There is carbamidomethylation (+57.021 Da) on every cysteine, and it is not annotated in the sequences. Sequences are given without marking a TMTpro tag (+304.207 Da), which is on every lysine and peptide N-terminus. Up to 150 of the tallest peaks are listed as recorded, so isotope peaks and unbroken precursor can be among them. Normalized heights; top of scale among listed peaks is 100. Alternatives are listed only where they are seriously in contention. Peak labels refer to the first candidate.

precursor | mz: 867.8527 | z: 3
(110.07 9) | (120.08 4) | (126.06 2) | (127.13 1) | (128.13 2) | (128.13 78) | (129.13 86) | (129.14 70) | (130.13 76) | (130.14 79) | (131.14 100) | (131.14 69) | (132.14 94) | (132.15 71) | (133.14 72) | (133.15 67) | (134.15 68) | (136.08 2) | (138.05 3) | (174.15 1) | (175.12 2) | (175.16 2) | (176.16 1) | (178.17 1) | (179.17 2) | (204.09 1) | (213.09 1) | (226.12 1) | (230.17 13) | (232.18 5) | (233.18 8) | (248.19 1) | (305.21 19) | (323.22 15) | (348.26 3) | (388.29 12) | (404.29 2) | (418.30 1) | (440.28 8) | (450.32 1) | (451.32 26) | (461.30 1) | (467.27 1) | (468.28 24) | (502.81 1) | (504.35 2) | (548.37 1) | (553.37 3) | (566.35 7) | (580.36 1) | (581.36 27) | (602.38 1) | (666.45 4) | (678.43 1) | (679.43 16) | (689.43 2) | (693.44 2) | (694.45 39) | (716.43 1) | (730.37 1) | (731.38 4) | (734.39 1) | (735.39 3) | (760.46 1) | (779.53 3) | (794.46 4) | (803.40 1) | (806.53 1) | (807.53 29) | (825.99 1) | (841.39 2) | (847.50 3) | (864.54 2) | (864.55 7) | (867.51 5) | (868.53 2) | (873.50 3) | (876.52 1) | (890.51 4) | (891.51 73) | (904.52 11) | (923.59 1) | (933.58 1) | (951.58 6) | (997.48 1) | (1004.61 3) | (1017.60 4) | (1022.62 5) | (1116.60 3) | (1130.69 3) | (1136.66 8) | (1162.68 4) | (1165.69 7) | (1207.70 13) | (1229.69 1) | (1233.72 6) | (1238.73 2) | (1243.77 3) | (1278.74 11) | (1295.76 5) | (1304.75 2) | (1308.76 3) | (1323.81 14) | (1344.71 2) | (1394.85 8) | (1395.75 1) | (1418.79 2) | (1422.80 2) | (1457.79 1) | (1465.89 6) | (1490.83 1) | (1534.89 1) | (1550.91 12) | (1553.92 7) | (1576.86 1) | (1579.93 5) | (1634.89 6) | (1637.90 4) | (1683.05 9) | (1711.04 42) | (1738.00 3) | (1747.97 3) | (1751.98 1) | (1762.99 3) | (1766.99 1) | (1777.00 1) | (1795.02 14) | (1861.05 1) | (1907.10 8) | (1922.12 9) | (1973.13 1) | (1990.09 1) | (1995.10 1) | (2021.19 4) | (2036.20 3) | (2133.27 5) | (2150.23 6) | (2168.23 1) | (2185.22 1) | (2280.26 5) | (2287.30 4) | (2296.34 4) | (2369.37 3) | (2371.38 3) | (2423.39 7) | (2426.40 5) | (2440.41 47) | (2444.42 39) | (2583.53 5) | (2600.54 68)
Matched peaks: tag reporter (127.13); tag reporter (128.13); tag reporter (128.13); tag reporter (129.13); tag reporter (129.14); tag reporter (130.13); tag reporter (130.14); tag reporter (131.14); tag reporter (131.14); tag reporter (132.14); tag reporter (132.15); tag reporter (133.14); tag reporter (133.15); tag reporter (134.15); immonium Y (136.08); int. PD (213.09); cleaved tag (305.21); a1 (440.28); y1 (451.32); b1 (468.28); int. AK (504.35); a2 (553.37); y2 (566.35); b2 (581.36); a3 (666.45); y3 (679.43); int. NAAK (689.43); b3 (694.45); int. AKPD (716.43); a4 (779.53); y4 (794.46); b4 (807.53); y10^2 (825.99); b5 (864.55); y5-H2O (873.50); y5 (891.51); a6 (923.59); b6-H2O (933.58); b6 (951.58); b7-H2O (1004.61); b7 (1022.62); b8 (1136.66); b9 (1207.70); b10 (1278.74); y6 (1323.81); y7 (1394.85); y8 (1465.89); y9 (1579.93); a11 (1683.05); b11 (1711.04); y11 (1738.00); y12-H2O (1777.00); y12 (1795.02); y14 (2021.19); b14 (2036.20)
Ranked matches:
* YLLIGSANAAKPDLDK - 0.99
Modified residues: only the fixed ones
Mass error: +0.1 ppm
Backbone bonds with an ion: 15 of 15
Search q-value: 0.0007
Observed mass: 2600.536 Da
Order not shown by the fragments: none

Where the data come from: The sample originates from Rattus norvegicus. Protein cleavage by trypsin. The spectra were recorded on Q Exactive HF.